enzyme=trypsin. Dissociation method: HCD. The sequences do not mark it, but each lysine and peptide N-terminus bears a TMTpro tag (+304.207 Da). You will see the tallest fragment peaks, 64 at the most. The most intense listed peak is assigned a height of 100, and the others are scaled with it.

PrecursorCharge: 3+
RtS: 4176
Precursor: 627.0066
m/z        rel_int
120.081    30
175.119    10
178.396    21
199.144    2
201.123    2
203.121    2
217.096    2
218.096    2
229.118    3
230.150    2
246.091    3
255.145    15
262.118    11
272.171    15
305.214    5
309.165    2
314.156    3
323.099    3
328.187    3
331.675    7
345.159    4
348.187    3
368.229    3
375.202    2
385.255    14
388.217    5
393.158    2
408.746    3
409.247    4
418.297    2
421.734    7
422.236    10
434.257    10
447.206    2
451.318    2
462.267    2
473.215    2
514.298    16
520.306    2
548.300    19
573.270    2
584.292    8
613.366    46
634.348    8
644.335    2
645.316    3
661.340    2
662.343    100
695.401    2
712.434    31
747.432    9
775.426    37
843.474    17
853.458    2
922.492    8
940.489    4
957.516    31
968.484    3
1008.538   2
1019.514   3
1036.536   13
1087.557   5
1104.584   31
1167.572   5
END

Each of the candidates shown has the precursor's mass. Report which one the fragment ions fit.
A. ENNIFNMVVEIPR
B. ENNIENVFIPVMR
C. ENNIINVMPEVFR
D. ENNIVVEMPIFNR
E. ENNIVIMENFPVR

ENNIFNMVVEIPR, candidate A. A count of matched b and y ions gives 17 for A, 7 for B, 6 for C, 6 for D and 6 for E.

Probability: 0.99
Matched peaks: b3+ = 662.343, y5+ = 613.366, b4+ = 775.426, y9+ = 1104.584, y6+ = 712.434, y8+ = 957.516, imm(F) = 120.081, b2+ = 548.300, y7+ = 843.474, y4+ = 514.298, y2-NH3+ = 255.145, y2+ = 272.171, y3+ = 385.255, b6+ = 1036.536, FN internal = 262.118, y1+ = 175.119, b1+ = 434.257, y7++ = 422.236, a4+ = 747.432, a3+ = 634.348, b5+ = 922.492, whole tag = 305.214, y9-NH3+ = 1087.557, b7+ = 1167.572, y8-NH3+ = 940.489, NMV internal = 345.159, NM internal = 246.091, VE internal = 229.118, b3-NH3+ = 645.316, VVE internal = 328.187, y3-NH3+ = 368.229, b6-NH3+ = 1019.514, FNM internal = 393.158, a6+ = 1008.538, a2+ = 520.306, NM-CO internal = 218.096, VE-CO internal = 201.123, VV internal = 199.144, b3-H2O+ = 644.335, y6-NH3+ = 695.401, NIF internal = 375.202